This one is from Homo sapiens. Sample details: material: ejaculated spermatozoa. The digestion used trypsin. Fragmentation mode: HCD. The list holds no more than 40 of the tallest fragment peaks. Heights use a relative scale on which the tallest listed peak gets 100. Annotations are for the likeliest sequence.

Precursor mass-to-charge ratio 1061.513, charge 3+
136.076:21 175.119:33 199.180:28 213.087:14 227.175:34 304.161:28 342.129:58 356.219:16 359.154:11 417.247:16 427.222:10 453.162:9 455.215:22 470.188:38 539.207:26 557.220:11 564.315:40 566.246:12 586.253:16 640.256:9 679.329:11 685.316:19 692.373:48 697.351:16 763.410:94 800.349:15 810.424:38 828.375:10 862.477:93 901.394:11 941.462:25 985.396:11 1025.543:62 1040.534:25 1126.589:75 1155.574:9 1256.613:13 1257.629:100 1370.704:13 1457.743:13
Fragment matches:
175.12 y1 +R
304.16 y2 +E
417.25 y3 +L
564.32 y4 +F
692.37 y5 +Q
763.41 y6 +A
862.48 y7 +V
1025.54 y8 +Y
1126.59 y9 +T
1257.63 y10 +M
1370.70 y11 +I
1457.74 y12 +S
227.18 b2 +LL
356.22 b3 +E
810.42 b7
941.46 b8 +M
1040.53 b9 +V
1256.61 b11 +DT
679.33 b6-H2O
199.18 a2
213.09 int(PD)
342.13 int(PED)
455.22 int(PEDI)
470.19 int(PDEQ)
557.22 int(PDEQS)
586.25 int(PEDIM)
136.08 imm. Y
Top candidate: LLEPEDIMVDTPDEQSIMTYVAQFLER - 0.99
Modifications: none
Calculated monoisotopic mass: 3181.5199 Da
Intensity explained: 85%
Taxon: Homo sapiens
Measured neutral mass: 3181.517 Da